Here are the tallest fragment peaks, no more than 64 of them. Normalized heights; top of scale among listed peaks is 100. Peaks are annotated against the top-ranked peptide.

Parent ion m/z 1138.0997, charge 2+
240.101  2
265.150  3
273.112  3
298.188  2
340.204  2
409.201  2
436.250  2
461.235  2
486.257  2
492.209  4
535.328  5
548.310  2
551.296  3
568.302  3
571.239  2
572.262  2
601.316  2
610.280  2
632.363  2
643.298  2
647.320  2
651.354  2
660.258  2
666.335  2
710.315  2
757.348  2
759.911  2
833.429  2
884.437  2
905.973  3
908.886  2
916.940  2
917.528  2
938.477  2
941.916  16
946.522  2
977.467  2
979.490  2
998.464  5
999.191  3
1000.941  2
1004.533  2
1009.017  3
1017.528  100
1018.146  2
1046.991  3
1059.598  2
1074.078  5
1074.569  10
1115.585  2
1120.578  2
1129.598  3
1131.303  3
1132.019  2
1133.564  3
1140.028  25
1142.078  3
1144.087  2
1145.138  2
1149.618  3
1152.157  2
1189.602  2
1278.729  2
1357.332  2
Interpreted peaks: 436.250 b5, 535.328 b6, 548.310 y5, 833.429 y8, 884.437 b9, 946.522 y9, 1009.017 y19-NH3++, 1017.528 y19++, 1059.598 y10, 1074.078 y20++, 1129.598 p-NH3++
Top hit: GAIPPVDYANAFLLDIGAQTTK
How sure: 90%
Mods: none
Molecular formula: C104H163N25O32
Calculated monoisotopic mass: 2274.1896 Da
Error: -2.1 ppm
Bond coverage: 9 of 21
Stretches of unproven order: G1-A2, D7-A9, N10-F12, D15-G17, A18-K22

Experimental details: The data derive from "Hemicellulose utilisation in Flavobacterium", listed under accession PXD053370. This sample is of Flavobacterium sp. F52 origin. Sample conditions: strain: DSM2064 (UW101); material: whole cells; medium: minimal A medium with glucose. The protease used was trypsin. The experiment used Orbitrap Fusion as its mass spectrometer.